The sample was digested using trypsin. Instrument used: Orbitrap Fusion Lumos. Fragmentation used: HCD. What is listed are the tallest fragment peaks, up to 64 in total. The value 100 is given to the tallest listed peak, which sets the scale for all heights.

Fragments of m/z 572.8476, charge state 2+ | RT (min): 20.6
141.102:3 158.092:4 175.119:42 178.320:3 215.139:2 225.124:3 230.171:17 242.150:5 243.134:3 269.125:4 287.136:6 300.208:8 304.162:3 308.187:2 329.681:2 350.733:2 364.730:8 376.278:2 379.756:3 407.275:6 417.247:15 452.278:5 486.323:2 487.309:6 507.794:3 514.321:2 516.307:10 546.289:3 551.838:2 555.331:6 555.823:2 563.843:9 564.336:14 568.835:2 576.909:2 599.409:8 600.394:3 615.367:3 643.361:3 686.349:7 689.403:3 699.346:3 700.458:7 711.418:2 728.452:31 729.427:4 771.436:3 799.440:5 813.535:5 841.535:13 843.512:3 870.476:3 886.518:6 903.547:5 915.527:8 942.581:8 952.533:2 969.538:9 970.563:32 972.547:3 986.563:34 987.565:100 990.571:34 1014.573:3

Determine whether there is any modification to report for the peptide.
Reportable modification: yes; a TMT 6/10/11-plex tag on K3.

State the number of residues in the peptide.
Its length is 7 residues.

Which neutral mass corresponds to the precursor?
Mass (neutral) 1143.681 Da, computed as (m/z − 1.00728) × 2.

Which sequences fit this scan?
LQK(tmt)EIER
Estimated probability: 95%

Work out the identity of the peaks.
158.092: y1-NH3+, 175.119: y1+, 215.139: EI-CO internal, 225.124: b2-NH3+, 230.171: tag ion, 242.150: b2+, 243.134: EI internal, 287.136: y2-NH3+, 304.162: y2+, 364.730: b4++, 417.247: y3+, 452.278: y5++, 486.323: QK(tmt) internal, 487.309: K(tmt)E internal, 507.794: y6-NH3++, 516.307: y6++, 546.289: y4+, 563.843: prec-H2O++, 564.336: prec-NH3++, 599.409: b3+, 600.394: K(tmt)EI internal, 615.367: QK(tmt)E internal, 700.458: a4+, 728.452: b4+, 841.535: b5+, 886.518: y5-NH3+, 903.547: y5+, 1014.573: y6-NH3+

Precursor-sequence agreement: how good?
Calc. m/z 572.8480, error -0.7 ppm.

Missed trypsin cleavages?
Total missed: 1 (after K3).